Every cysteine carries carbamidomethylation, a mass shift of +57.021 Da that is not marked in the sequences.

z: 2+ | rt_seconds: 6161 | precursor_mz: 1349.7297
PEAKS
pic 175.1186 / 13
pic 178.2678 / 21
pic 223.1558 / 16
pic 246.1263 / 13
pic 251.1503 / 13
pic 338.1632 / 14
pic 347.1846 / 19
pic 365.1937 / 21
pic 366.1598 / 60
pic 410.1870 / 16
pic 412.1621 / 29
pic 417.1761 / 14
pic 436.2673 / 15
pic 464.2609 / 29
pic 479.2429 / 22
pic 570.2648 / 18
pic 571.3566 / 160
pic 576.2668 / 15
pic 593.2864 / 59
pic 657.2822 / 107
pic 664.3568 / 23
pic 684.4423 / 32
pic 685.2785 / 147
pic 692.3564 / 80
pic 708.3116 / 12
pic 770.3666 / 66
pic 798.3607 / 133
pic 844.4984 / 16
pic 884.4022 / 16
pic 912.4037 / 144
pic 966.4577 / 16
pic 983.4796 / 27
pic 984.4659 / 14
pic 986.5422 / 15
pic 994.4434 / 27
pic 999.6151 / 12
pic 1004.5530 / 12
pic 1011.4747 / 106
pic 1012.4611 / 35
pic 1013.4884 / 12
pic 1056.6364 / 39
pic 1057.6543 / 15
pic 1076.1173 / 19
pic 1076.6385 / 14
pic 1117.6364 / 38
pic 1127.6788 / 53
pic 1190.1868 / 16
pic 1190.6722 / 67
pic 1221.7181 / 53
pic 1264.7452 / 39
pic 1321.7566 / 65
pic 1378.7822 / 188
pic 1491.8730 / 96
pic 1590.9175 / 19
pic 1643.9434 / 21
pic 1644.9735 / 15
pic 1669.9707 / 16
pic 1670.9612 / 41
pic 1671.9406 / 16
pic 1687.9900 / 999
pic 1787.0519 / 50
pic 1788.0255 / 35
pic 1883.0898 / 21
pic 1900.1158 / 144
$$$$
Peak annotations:
* 175.1186 = y1+ +R
* 571.3566 = y5+
* 684.4423 = y6+ +I
* 999.6151 = y9+ +TTI
* 1056.6364 = y10+ +G
* 1127.6788 = y11+ +A
* 1264.7452 = y12+ +H
* 1321.7566 = y13+ +G
* 1378.7822 = y14+ +G
* 1491.8730 = y15+ +I
* 1590.9175 = y16+ +V
* 1687.9900 = y17+ +P
* 844.4984 = y17++
* 1787.0519 = y18+ +V
* 1076.1173 = y21++ +HIN
* 1190.1868 = y23++ +PM
* 417.1761 = b4+
* 685.2785 = b6+ +MH
* 798.3607 = b7+ +I
* 912.4037 = b8+ +N
* 1011.4747 = b9+ +V
* 1669.9707 = y17-H2O+
* 1670.9612 = y17-NH3+
* 1883.0898 = y19-H2O+
* 994.4434 = b9-NH3+
* 657.2822 = a6+
* 770.3666 = a7+
* 983.4796 = a9+
* 223.1558 = internal HI-CO
* 251.1503 = internal HI
* 365.1937 = internal HIN
* 366.1598 = internal PMH
* 464.2609 = internal HINV
* 479.2429 = internal PMHI
* 593.2864 = internal PMHIN
* 692.3564 = internal PMHINV
Potential peptides: {"GFDPMHINVPVIGGHAGTTIIPLVSR": "99%"}
Modifications: none; Precursor error: +0.9 ppm; Bond coverage: 18 of 25; Measured neutral mass: 2697.445 Da; Order not shown by the fragments: G1-D3, T18-I20, P22-S25

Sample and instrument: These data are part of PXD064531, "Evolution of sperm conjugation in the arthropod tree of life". Sample details: organism: Cuerna striata; material: spermatostyles (pooled from several males); extract: SDS-PAGE gel slice, in-gel tryptic digest; fraction: gel slice 4. Enzyme used for proteolysis: trypsin. What were the spectra measured on? Orbitrap Fusion Lumos.